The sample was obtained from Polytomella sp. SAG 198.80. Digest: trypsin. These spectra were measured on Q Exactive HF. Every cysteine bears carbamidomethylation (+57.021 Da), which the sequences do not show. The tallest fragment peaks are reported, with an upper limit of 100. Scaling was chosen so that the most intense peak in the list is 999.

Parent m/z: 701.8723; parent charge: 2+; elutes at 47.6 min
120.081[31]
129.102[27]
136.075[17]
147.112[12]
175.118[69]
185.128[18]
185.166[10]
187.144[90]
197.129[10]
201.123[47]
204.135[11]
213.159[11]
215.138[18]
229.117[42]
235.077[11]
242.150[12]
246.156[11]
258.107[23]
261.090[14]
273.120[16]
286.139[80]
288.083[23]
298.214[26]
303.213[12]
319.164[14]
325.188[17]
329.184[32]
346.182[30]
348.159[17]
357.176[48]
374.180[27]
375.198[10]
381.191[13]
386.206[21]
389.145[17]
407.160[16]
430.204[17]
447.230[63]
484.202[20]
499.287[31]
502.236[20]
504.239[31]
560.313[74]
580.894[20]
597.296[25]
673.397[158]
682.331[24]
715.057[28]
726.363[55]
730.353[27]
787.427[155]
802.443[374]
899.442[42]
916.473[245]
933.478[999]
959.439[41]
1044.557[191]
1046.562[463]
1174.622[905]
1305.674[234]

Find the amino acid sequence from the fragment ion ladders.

Precursor m/z 701.8723 at 2+ works out to 1401.730 Da neutral mass.

y ladder, starting at 19.018 for water plus a proton, read from the C-terminus:
y1 175.118: +156.100 = R
y3 346.182: +171.064 = a mass that would fit G + N
y4 447.230: +101.048 = T
y5 560.313: +113.083 = L/I
y6 673.397: +113.084 = L/I
y7 802.443: +129.046 = E
y8 933.478: +131.035 = M
y9 1046.562: +113.084 = L/I
y? 1174.622: +128.060 = a mass that would fit Q, or A + G
End of the y ladder to MH+: 228.12 = a mass that would fit D + L/I, or E + V

The b ions, taken from the N-terminus, build up from a proton (1.007):
b2 229.117: +228.110 = a mass that would fit D + L/I, or E + V, or M + P
b3 286.139: +57.022 = G
b4 357.176: +71.037 = A

Putting the steps together: <228.110>GALMELLT<171.064>R. This is not a full sequence. L stands for leucine or isoleucine, which have the same mass.

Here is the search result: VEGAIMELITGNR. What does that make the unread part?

VE weighs 228.111, for the gap of 228.110.
GN weighs 171.064, for the gap of 171.064.
The peptide's calculated mass is 1401.729 Da.

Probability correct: 0.99
Labelled peaks: y(1)+ at 175.118; int. AI at 185.128; int. IT-CO at 187.144; int. IT-H2O at 197.129; a(2)+ at 201.123; int. IT at 215.138; b(2)+ at 229.117; int. GAI at 242.150; int. EGA at 258.107; int. ME at 261.090; int. TGN at 273.120; b(3)+ at 286.139; a(4)+ at 329.184; y(3)+ at 346.182; b(4)+ at 357.176; int. ITGN at 386.206; y(4)-NH3+ at 430.204; y(4)+ at 447.230; y(5)+ at 560.313; y(6)+ at 673.397; y(7)+ at 802.443; y(8)+ at 933.478; y(9)+ at 1046.562; y(11)+ at 1174.622